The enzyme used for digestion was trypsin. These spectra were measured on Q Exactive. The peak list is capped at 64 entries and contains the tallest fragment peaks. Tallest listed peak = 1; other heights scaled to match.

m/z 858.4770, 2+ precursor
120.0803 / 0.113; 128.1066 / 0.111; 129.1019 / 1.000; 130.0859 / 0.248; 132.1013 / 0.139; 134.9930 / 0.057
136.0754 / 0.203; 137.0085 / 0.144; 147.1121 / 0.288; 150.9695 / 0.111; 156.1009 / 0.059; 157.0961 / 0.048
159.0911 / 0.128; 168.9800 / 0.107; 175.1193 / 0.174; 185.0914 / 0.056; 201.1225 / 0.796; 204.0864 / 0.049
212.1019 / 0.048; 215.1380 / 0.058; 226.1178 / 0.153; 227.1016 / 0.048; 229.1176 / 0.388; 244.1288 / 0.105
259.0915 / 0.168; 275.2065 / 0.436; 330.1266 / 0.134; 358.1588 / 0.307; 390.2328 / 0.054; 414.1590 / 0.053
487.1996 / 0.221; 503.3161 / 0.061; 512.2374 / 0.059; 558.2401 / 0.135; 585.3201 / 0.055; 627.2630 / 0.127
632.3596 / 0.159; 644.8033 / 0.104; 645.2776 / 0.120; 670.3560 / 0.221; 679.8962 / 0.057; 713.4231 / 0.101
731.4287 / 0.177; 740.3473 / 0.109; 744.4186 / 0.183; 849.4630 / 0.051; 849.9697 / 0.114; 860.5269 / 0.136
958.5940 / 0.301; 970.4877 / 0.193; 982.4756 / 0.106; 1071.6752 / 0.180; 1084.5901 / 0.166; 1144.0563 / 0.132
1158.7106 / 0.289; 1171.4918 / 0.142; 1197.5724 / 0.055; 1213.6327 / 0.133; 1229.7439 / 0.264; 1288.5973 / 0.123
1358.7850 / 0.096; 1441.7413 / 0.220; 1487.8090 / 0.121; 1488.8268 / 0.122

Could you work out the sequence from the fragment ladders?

The precursor ion (m/z 858.4770, charge 2+) has a neutral mass of 1714.939 Da.

Series: y; read from: C-terminus; start: water plus a proton (19.018):
y1 147.1121: +128.0943 = K
y2 275.2065: +128.0944 = K
y3 390.2328: +115.0263 = D
y4 503.3161: +113.0833 = L/I
y5 632.3596: +129.0435 = E
y6 731.4287: +99.0691 = V
y8 958.5940: +227.1653 = a gap consistent with K + V
y9 1071.6752: +113.0812 = L/I
y10 1158.7106: +87.0354 = S
y11 1229.7439: +71.0333 = A
y12 1358.7850: +129.0411 = E
y13 1487.8090: +129.0240 = E
Final y -> MH+: 228.14 = a gap (residues unknown)

Start at 1.007 (a proton) and follow the b series from the N-terminus:
b2 229.1176: +228.1103 = a gap consistent with D + L/I, or E + V, or M + P
b3 358.1588: +129.0412 = E
b4 487.1996: +129.0408 = E
b5 558.2401: +71.0405 = A
b6 645.2776: +87.0375 = S
b(n) 1084.5901: +439.3125 = a gap (residues unknown)
b(n) 1213.6327: +129.0426 = E
b(n) 1441.7413: +228.1086 = a gap consistent with D + L/I, or E + V, or M + P
Final b -> MH+ less water: 256.19 = a gap consistent with K + K

Putting the steps together: <gap 228.1103>EEASL<gap 227.1653>VELDKK. This is not a full sequence. L = Leu or Ile.

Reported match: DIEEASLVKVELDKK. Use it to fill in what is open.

DI weighs 228.111, for the gap of 228.1103.
VK weighs 227.163, for the gap of 227.1653.
Peptide mass: 1714.935 Da (calculated).

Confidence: 99%
Peak annotations:
y1 +K 147.1121
y2 +K 275.2065
y3 +D 390.2328
y4 +L 503.3161
y5 +E 632.3596
y6 +V 731.4287
y8 +VK 958.5940
y9 +L 1071.6752
y10 +S 1158.7106
y11 +A 1229.7439
y12 +E 1358.7850
y12++ 679.8962
y13 +E 1487.8090
y13++ 744.4186
b2 +DI 229.1176
b3 +E 358.1588
b4 +E 487.1996
b5 +A 558.2401
b6 +S 645.2776
b10 1084.5901
b11 +E 1213.6327
b13 +LD 1441.7413
y1-H2O 129.1019
y1-NH3 130.0859
y6-H2O 713.4231
b6-H2O 627.2630
b7-H2O 740.3473
a2 201.1225
precursor-H2O++ 849.4630
precursor-NH3++ 849.9697
int. DK 244.1288
int. EE 259.0915
int. EEA 330.1266